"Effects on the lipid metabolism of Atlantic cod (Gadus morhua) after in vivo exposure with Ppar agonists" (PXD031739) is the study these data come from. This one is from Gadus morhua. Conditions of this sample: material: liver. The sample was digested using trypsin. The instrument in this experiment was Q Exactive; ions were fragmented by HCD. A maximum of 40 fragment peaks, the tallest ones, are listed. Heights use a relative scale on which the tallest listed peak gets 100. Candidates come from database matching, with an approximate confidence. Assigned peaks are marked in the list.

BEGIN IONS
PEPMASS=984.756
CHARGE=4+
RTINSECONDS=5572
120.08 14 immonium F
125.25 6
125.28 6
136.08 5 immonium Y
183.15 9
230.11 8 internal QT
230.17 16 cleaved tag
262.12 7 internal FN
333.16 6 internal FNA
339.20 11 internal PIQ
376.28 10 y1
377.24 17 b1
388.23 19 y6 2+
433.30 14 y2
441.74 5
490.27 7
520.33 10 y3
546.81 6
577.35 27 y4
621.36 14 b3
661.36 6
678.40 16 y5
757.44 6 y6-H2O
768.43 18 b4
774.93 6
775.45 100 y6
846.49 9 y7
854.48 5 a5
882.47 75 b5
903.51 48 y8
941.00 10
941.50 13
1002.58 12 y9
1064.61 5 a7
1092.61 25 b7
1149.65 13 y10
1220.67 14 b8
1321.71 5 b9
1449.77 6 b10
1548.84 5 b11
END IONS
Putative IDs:
  (tmt)-FPFFNPIQTQVFNAVYNSDDNVFVGAPTGSGK(tmt) (confidence 0.99)
Modified residues: a TMT 6/10/11-plex tag on the N-terminus and a TMT 6/10/11-plex tag on K32
Theoretical neutral mass: 3934.9936 Da
Explained intensity: 88%
Bonds covered: 19 of 31
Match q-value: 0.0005
Protein match: U5 small nuclear ribonucleoprotein 200 kDa helicase (SNRNP200, A0A8C4Z191)
Protein positions: 1322-1353
Species: Gadus morhua
Measured neutral mass: 3934.995 Da
Order not fixed by the main ion series: P2-F3, P6-I7, F12-V22